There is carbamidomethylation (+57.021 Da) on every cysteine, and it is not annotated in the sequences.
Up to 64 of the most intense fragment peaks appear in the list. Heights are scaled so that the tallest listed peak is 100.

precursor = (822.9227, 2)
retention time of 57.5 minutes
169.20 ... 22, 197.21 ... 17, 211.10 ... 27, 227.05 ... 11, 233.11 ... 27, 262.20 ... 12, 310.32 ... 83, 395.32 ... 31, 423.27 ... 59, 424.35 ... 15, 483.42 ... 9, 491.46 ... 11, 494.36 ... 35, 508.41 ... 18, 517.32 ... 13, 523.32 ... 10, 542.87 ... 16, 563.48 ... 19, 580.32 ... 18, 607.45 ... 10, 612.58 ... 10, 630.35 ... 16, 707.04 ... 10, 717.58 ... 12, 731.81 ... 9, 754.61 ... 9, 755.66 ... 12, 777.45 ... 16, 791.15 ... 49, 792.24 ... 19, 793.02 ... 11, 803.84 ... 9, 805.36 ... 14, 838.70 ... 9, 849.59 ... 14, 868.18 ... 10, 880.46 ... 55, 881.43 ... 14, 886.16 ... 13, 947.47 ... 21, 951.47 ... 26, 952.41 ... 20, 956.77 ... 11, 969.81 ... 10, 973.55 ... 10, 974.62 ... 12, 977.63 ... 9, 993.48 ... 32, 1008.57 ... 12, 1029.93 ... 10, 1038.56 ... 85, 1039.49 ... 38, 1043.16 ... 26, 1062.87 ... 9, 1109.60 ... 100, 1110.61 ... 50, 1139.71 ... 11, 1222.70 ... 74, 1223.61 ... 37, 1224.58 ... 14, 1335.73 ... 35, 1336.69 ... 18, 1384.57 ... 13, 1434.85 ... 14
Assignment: LPVLLASAGNESACSR
Match confidence: 0.99
Modifications: only the fixed ones | Formula: C68H117N21O24S | Precursor mass error: +0.5 ppm | Intensity explained: 57% | Cleavages seen: 9 of 15 | Species: Toxoplasma gondii
Ion assignments: 262.20: y2+ | 580.32: y5+ | 880.46: y8+ | 951.47: y9+ | 1038.56: y10+ | 1109.60: y11+ | 1222.70: y12+ | 1335.73: y13+ | 1434.85: y14+ | 211.10: b2+ | 310.32: b3+ | 423.27: b4+ | 607.45: b6+ | 805.36: y7-H2O+ | 395.32: a4+ | 508.41: a5+ | 424.35: b4+ M+1 | 881.43: y8+ M+1 | 1039.49: y10+ M+1 | 1110.61: y11+ M+1 | 1223.61: y12+ M+1 | 1336.69: y13+ M+1

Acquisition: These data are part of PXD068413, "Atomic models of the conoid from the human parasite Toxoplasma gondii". Organism(s): Toxoplasma gondii. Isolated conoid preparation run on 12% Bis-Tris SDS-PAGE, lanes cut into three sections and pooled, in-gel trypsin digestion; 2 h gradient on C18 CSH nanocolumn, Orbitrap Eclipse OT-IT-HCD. The digestion used trypsin. The instrument used was Orbitrap Eclipse. Fragment m/z values are accurate only to about 0.5.